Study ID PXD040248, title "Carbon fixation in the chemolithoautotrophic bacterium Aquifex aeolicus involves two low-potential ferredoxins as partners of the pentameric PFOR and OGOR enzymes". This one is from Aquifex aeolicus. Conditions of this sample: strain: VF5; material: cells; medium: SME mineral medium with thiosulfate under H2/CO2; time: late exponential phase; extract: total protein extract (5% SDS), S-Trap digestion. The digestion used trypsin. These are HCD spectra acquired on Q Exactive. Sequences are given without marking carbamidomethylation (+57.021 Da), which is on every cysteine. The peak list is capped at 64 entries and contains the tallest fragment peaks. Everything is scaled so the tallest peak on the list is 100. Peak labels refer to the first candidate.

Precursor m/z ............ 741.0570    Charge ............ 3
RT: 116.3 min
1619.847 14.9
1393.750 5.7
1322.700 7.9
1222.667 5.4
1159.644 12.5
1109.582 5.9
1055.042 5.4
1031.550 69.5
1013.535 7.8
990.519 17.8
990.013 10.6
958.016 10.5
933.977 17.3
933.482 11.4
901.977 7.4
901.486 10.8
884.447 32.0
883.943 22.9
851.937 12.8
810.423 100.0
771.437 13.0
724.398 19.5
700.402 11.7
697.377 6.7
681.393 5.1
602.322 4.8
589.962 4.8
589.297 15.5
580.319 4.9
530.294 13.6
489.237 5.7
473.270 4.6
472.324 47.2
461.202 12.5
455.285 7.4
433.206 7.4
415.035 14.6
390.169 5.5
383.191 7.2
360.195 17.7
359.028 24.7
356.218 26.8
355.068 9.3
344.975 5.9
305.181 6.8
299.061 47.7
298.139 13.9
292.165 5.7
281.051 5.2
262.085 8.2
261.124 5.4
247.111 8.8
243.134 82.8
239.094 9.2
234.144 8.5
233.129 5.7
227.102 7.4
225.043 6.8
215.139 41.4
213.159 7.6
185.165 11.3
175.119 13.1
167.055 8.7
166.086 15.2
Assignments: 185.165 int IV-CO, 213.159 int IV, 215.139 a2, 227.102 int PE, 233.129 int PY-CO, 234.144 y2, 243.134 b2, 247.111 int VM(ox), 261.124 int PY, 292.165 int YK, 298.139 int PEA, 305.181 y3, 356.218 b3, 360.195 int IVM(ox), 455.285 b4, 461.202 int PEAY, 473.270 y5, 489.237 int EIVM(ox), 530.294 y6, 580.319 y12^2, 589.297 int PEAYK, 602.322 b5, 697.377 y14^2, 700.402 y8, 771.437 y9, 810.423 y16^2, 851.937 y17-CH4SO^2, 883.943 y17^2, 884.447 y17^2 isotope, 933.482 y18^2, 933.977 y18^2 isotope, 958.016 y19-CH4SO^2, 990.013 y19^2, 990.519 y19^2 isotope, 1013.535 y11-H2O, 1031.550 y11, 1159.644 y12, 1322.700 y13, 1393.750 y14, 1619.847 y16
Leading candidate: LEIVM(ox)PEAYKPYAGLGPAASK
Conf.: very strong
Chemical formula: C102H161N23O30S; Monoisotopic mass: 2220.1500 Da; Precursor error: -0.4 ppm; Bonds covered: 14 of 20; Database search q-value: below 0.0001; Protein's organism: Aquifex aeolicus; Neutral mass: 2220.149 Da; Residues whose order the peaks leave open: L1-E2, P6-E7, P11-Y12, G14-L15, P17-A18, S20-K21